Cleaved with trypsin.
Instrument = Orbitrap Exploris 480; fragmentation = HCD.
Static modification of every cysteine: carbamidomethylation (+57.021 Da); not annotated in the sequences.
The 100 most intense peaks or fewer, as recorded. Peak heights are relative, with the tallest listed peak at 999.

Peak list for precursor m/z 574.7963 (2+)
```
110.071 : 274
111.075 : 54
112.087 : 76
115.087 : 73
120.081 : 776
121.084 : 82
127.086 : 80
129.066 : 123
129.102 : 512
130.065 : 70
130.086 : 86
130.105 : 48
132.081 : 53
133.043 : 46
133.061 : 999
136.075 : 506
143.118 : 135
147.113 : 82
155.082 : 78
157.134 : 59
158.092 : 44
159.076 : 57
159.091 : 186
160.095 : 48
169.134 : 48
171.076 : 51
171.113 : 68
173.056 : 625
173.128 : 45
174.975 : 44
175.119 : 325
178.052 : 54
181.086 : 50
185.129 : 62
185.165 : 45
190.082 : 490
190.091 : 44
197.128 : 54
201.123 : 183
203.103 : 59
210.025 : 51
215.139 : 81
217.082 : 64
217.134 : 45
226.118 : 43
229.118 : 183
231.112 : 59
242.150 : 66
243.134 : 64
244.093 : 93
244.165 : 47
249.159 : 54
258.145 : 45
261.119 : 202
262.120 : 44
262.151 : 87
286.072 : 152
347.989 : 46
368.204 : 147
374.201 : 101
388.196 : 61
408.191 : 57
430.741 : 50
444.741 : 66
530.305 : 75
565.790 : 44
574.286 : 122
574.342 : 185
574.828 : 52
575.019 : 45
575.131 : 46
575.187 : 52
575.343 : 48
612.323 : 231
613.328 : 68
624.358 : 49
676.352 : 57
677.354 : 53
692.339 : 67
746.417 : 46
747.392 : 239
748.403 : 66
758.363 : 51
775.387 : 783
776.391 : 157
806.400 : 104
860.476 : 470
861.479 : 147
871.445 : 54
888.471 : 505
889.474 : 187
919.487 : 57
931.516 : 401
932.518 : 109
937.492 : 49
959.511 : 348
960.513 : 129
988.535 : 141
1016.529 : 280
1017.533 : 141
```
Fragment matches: 133.061 -> y(1) +N, 190.082 -> y(2) +G, 261.119 -> y(3) +A, 374.201 -> y(4) +L, 937.492 -> y(8), 368.204 -> b(3) +NPR, 612.323 -> b(5) +PF, 775.387 -> b(6) +Y, 388.196 -> b(6)(2+), 888.471 -> b(7) +L, 444.741 -> b(7)(2+), 959.511 -> b(8) +A, 1016.529 -> b(9) +G, 173.056 -> y(2)-NH3, 244.093 -> y(3)-NH3, 758.363 -> b(6)-NH3, 871.445 -> b(7)-NH3, 747.392 -> a(6), 860.476 -> a(7), 931.516 -> a(8), 988.535 -> a(9), 565.790 -> precursor-H2O(2+), 129.066 -> AG internal, 157.134 -> LA-CO internal, 185.129 -> LA internal, 242.150 -> LAG internal, 408.191 -> PFY internal, 112.087 -> Imm-R-NH3, 120.081 -> Imm-F, 136.075 -> Imm-Y, 121.084 -> Imm-F+i, 262.120 -> y(3)+i, 613.328 -> b(5)+i, 776.391 -> b(6)+i, 861.479 -> a(7)+i, 889.474 -> b(7)+i, 932.518 -> a(8)+i, 960.513 -> b(8)+i, 1017.533 -> b(9)+i
Proposed peptide: NPRPFYLAGN [99%]
Molecular formula: C53H77N15O14
Mass error: +0.5 ppm
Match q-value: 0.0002
Measured neutral mass: 1147.578 Da
Peptide ends: one end was not made by the enzyme
Residues whose order the peaks leave open: N1-P2, P4-F5